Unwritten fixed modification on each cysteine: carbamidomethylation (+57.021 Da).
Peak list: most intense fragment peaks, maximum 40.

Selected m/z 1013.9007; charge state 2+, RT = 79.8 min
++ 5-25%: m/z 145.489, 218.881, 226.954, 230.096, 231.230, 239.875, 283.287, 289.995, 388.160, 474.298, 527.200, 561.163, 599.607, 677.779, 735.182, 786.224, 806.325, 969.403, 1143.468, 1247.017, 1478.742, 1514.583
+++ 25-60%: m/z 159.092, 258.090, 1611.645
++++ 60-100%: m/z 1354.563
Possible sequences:
* GGDWPCPNSSCGNMNFAR (90%)
Modified residues: only the fixed ones
Mass error: -0.6 ppm
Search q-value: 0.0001
From protein: TAF15 RNA polymerase II, TATA box binding protein (TBP)-associated factor (taf15, A0A671WAD5)
Protein positions: 325-342
Residues whose order the peaks leave open: G1-W4, P7-N8, C11-R18
Ions assigned: 969.403: y8, 1143.468: y10, 1354.563: y12, 677.779: y12^2, 1514.583: y13, 1611.645: y14, 806.325: y14^2, 230.096: internal PC-CO, 258.090: internal PC, 159.092: immonium W

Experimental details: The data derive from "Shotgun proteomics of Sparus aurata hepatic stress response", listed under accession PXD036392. Sample: Sparus aurata. Recorded for this sample: material: liver; trial: overcrowding; time: 54 days. The sample was digested using trypsin. Data were collected on Q Exactive.